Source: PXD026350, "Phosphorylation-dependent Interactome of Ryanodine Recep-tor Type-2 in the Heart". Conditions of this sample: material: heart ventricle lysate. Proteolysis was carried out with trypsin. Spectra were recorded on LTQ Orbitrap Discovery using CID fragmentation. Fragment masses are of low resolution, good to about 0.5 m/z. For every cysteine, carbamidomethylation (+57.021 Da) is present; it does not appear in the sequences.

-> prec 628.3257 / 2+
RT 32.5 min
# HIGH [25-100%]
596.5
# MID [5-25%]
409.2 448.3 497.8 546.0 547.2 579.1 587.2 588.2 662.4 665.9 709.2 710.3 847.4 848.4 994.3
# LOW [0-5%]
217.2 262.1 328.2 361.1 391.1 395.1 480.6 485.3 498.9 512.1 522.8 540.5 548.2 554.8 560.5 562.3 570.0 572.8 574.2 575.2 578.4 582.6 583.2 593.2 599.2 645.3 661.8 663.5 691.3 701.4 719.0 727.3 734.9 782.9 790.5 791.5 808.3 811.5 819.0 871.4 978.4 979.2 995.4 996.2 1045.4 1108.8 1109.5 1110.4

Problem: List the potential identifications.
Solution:
#1 M[Oxidation]NFGKDVSTLK [0.99]

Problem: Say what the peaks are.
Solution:
- 361.1: y3
- 547.2: y5
- 662.4: y6
- 847.4: y8
- 994.3: y9
- 262.1: b2
- 409.2: b3
- 709.2: b6
- 808.3: b7
- 1109.5: b10
- 645.3: y6-NH3
- 691.3: b6-H2O
- 978.4: b9-H2O
- 548.2: y5 13C
- 663.5: y6 13C
- 710.3: b6 13C
- 848.4: y8 13C
- 979.2: b9-H2O 13C
- 995.4: y9 13C
- 1110.4: b10 13C